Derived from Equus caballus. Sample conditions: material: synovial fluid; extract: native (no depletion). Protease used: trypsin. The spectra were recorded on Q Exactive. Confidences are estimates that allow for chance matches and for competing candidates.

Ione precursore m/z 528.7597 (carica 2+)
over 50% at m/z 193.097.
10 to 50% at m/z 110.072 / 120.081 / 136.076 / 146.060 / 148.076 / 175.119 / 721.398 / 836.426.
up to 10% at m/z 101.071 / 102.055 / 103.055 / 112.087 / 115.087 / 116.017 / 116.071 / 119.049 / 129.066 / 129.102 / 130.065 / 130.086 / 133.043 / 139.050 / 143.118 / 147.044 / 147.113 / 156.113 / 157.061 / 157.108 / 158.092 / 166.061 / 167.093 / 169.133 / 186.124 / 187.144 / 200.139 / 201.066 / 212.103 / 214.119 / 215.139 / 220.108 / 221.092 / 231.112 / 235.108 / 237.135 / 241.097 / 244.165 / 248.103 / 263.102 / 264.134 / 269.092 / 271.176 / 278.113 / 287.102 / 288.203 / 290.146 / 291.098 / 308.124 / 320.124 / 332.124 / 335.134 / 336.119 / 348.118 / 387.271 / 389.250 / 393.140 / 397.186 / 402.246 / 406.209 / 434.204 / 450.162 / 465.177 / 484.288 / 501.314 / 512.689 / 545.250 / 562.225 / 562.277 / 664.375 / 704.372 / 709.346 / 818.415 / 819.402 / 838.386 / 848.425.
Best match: (cam)-YDGYNVLR, probable
PTMs: carbamidomethylation on the N-terminus
Chemical formula: C47H69N13O15
Backbone bonds with an ion: 7 of 7
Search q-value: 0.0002
Observed mass: 1055.505 Da
Order not shown by the fragments: none
Peak assignments:
- 112.087: imm R-NH3
- 136.076: imm Y
- 157.108: y_1-H2O
- 158.092: y_1-NH3
- 175.119: y_1
- 186.124: int NV-CO
- 193.097: a_1
- 214.119: int NV
- 221.092: b_1
- 271.176: y_2-NH3
- 278.113: int YN
- 288.203: y_2
- 308.124: a_2
- 335.134: int GYN
- 336.119: b_2
- 387.271: y_3
- 393.140: b_3
- 434.204: int GYNV
- 450.162: int DGYN
- 484.288: y_4-NH3
- 501.314: y_4
- 664.375: y_5
- 704.372: y_6-NH3
- 721.398: y_6
- 818.415: y_7-H2O
- 819.402: y_7-NH3
- 836.426: y_7